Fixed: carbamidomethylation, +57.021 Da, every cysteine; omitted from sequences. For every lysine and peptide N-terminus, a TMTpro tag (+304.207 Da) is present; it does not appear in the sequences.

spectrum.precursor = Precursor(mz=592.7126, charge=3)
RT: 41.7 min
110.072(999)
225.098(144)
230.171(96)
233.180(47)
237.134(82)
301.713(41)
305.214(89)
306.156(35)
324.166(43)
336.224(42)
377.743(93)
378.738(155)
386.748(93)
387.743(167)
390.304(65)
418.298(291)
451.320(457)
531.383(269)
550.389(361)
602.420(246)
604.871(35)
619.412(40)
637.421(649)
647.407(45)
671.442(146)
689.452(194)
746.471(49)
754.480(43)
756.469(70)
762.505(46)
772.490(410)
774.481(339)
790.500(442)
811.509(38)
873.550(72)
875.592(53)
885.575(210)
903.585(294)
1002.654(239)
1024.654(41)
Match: LLASTLVHSVK
Chance of being right: 99%
Modifications: only the fixed ones | Formula: C69[13C]14H144N16[15N]4O21 | Calculated mass: 1775.1166 Da | Cleavages seen: 10 of 10 | Source protein: Bcl-2-associated transcription factor 1 (BCLAF1, Q9NYF8)
Marked peaks: 451.320 = y1 +K; 550.389 = y2 +V; 637.421 = y3 +S; 774.481 = y4 +H; 387.743 = y4++; 873.550 = y5 +V; 418.298 = b1 +L; 531.383 = b2 +L; 602.420 = b3 +A; 689.452 = b4 +S; 790.500 = b5 +T; 903.585 = b6 +L; 1002.654 = b7 +V; 619.412 = y3-H2O; 756.469 = y4-H2O; 378.738 = y4-H2O++; 671.442 = b4-H2O; 772.490 = b5-H2O; 885.575 = b6-H2O; 604.871 = b9-H2O++; 390.304 = a1; 762.505 = a5; 875.592 = a6; 225.098 = internal HS; 237.134 = internal VH; 306.156 = internal VHS-H2O; 324.166 = internal VHS; 110.072 = imm. H; 305.214 = tag ion

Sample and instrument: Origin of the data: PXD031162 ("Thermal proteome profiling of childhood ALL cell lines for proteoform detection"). The origin of the sample is Homo sapiens. Sample conditions: material: cells; health: childhood B cell precursor acute lymphoblastic leukemia; extract: soluble protein after heat treatment; fraction: 56. The sample was digested using trypsin. The measurements used Q Exactive HF as the mass spectrometer and HCD for fragmentation.